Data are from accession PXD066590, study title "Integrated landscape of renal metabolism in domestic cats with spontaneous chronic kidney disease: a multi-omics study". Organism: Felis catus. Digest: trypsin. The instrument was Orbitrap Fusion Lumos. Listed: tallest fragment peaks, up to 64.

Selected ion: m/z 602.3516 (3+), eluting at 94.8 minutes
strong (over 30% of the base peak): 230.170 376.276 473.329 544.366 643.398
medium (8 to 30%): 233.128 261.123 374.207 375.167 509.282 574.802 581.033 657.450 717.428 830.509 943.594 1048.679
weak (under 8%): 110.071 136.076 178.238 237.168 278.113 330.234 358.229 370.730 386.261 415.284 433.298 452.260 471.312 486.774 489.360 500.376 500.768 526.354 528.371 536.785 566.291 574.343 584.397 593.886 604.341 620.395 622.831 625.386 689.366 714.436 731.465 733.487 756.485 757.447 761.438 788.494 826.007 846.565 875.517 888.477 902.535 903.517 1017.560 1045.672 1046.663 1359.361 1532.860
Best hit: K(tmt)GLDPYNMLAPK(tmt) (prob. 0.70) / (tmt)-KGLDPYNMLAPK(tmt) (prob. 0.30)
Same sequence; the site is what is uncertain.
Taxon: Felis catus; Observed mass: 1804.033 Da
Annotation, taking the likeliest candidate: 376.276 = y1, 473.329 = y2, 237.168 = y2^2+, 544.366 = y3, 657.450 = y4, 788.494 = y5, 902.535 = y6, 415.284 = b2, 528.371 = b3, 643.398 = b4, 370.730 = b5^2+, 903.517 = b6, 452.260 = b6^2+, 1017.560 = b7, 509.282 = b7^2+, 574.802 = b8^2+, 526.354 = y3-18, 625.386 = b4-18, 500.768 = b7-17^2+, 566.291 = b8-17^2+, 622.831 = b9-17^2+, 500.376 = a3, 875.517 = a6, 233.128 = internal PY-28, 261.123 = internal PY, 278.113 = internal YN, 375.167 = internal PYN, 136.076 = immonium Y, 230.170 = intact tag